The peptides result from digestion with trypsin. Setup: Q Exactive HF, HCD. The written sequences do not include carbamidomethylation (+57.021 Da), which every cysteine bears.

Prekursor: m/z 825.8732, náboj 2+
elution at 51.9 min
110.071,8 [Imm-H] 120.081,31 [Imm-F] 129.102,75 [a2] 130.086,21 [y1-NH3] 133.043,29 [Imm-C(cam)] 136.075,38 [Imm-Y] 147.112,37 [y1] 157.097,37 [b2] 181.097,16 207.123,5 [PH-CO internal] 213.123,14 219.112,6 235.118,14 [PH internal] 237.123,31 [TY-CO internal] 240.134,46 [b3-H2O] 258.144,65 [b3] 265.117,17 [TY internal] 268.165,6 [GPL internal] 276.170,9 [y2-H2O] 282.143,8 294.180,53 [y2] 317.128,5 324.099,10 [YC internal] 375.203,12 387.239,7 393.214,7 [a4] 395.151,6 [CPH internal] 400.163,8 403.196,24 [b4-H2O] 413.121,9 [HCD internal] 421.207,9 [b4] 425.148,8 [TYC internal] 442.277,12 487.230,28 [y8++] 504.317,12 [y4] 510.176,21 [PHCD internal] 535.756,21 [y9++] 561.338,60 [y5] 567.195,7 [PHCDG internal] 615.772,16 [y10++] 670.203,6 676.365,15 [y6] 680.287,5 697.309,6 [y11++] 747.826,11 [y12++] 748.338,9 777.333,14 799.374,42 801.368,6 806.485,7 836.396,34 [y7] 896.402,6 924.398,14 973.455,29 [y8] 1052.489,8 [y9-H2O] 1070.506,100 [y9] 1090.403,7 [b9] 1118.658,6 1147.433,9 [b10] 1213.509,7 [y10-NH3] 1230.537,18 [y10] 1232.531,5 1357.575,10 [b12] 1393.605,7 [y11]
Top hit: GVTYCPHCDGPLFK (confidence 99%)
Mods: only the fixed ones
Molecular formula: C73H107N19O21S2
Calculated monoisotopic mass: 1649.7330 Da
Error: -0.7 ppm
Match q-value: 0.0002
Observed mass: 1649.732 Da
Residues whose order the peaks leave open: G1-V2, P11-L12